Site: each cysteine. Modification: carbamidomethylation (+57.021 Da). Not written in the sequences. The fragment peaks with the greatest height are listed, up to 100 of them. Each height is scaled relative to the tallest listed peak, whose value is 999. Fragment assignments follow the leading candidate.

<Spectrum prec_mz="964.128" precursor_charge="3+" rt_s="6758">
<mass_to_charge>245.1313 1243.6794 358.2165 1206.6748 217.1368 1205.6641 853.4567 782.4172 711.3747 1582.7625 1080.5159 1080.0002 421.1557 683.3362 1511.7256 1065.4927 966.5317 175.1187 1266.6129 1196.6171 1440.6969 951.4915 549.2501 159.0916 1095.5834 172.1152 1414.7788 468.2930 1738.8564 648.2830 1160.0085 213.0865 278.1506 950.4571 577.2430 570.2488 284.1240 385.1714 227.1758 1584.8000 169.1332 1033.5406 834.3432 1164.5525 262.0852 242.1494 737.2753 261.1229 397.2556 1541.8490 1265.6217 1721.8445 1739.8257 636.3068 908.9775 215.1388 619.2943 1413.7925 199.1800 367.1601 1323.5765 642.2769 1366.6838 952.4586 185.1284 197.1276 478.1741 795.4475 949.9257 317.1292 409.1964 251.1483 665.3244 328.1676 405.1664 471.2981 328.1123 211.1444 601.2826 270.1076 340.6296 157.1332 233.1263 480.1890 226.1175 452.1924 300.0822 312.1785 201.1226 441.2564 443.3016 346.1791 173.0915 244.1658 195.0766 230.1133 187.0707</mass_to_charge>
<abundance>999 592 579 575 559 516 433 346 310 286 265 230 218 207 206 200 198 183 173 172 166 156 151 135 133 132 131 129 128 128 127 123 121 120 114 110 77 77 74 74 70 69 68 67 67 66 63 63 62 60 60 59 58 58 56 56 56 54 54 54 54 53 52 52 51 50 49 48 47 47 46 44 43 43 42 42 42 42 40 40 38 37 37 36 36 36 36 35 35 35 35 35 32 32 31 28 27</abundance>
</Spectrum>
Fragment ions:
| m/z | ion |
|---|---|
| 397.2556 | y3 |
| 468.2930 | y4 |
| 711.3747 | y7 |
| 782.4172 | y8 |
| 853.4567 | y9 |
| 966.5317 | y10 |
| 1095.5834 | y11 |
| 1196.6171 | y12 |
| 1440.6969 | y14 |
| 1511.7256 | y15 |
| 1582.7625 | y16 |
| 1738.8564 | y18 |
| 1080.0002 | y21++ |
| 1160.0085 | y22++ |
| 245.1313 | b2 |
| 358.2165 | b3 |
| 471.2981 | b4 |
| 1721.8445 | y18-NH3 |
| 217.1368 | a2 |
| 443.3016 | a4 |
| 157.1332 | internal-LA-CO |
| 185.1284 | internal-LA |
| 187.0707 | internal-AD |
| 197.1276 | internal-LT-H2O |
| 199.1800 | internal-LI-CO |
| 215.1388 | internal-LT |
| 227.1758 | internal-LI |
| 233.1263 | internal-PY-CO |
| 242.1494 | internal-VAA |
| 251.1483 | internal-HL |
| 261.1229 | internal-PY |
| 262.0852 | internal-TC |
| 317.1292 | internal-CGV |
| 421.1557 | internal-CPY |
| 478.1741 | internal-PYCG |
| 480.1890 | internal-YCGV |
| 577.2430 | internal-PYCGV |
| 648.2830 | internal-PYCGVA |
Match: MLILTCPYCGVAADETELAAGGEAHLK
Est. probability: 99%
Elemental formula: C124H200N32O41S3
Monoisotopic mass: 2889.3711 Da
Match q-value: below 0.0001
Protein: Sarcosine oxidase, delta subunit family (SPO2346, Q5LQY6)
Species: Ruegeria pomeroyi

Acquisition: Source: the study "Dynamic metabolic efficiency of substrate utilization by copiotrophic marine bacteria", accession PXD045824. The study's record names Alteromonas macleodii and Ruegeria pomeroyi DSS-3. Sample details: strain: DSS-3; material: cells; medium: acetate. Proteolysis: trypsin. Measurements were performed with Orbitrap Fusion as the instrument.